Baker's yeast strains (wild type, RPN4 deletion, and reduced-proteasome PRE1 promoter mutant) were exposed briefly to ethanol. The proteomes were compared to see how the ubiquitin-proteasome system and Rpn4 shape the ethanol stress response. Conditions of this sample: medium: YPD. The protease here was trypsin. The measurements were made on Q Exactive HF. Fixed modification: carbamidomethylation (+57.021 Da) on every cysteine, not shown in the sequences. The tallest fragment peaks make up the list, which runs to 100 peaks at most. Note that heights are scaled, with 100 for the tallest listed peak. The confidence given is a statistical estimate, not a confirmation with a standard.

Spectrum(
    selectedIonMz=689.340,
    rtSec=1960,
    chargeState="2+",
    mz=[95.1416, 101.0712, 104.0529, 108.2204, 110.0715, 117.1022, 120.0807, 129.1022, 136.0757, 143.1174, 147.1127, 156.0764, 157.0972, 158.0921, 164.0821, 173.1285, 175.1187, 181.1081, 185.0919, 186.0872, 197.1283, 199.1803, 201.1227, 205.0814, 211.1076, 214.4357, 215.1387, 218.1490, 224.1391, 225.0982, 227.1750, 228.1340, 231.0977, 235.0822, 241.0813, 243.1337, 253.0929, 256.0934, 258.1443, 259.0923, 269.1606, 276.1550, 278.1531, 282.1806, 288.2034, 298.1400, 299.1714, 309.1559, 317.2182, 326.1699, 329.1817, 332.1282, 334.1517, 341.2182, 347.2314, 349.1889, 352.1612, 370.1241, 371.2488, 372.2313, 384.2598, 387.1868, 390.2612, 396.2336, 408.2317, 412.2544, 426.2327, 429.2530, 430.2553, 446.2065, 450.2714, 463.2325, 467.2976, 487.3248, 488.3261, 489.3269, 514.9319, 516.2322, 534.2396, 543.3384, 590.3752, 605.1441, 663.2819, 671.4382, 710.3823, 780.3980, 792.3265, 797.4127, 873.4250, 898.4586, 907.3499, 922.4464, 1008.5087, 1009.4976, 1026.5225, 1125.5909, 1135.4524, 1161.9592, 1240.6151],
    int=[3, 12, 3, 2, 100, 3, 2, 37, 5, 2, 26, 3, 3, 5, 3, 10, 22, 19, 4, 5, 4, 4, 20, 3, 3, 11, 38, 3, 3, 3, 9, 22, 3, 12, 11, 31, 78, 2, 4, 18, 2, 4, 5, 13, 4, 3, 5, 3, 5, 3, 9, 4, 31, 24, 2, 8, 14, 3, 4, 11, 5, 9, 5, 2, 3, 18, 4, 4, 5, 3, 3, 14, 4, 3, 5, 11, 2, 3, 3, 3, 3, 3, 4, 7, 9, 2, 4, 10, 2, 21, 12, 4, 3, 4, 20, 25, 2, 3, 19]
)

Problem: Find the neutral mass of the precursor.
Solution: (m/z − 1.00728) × 2 = 1376.665 Da.

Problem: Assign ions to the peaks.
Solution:
101.0712  Q immonium
110.0715  H immonium
136.0757  Y immonium
158.0921  y(1)-17
175.1187  y(1)
197.1283  int. TL-18
215.1387  int. TL
225.0982  a(2)
228.1340  int. VQ
235.0822  b(2)-18
253.0929  b(2)
288.2034  y(2)
329.1817  int. VQT
334.1517  b(3)-18
352.1612  b(3)
710.3823  y(6)
797.4127  y(7)
898.4586  y(8)
1008.5087  y(9)-18
1009.4976  y(9)-17
1026.5225  y(9)
1125.5909  y(10)
1240.6151  y(11)

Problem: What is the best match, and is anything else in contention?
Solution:
  HDVQTSYGTTLR (confidence 0.99)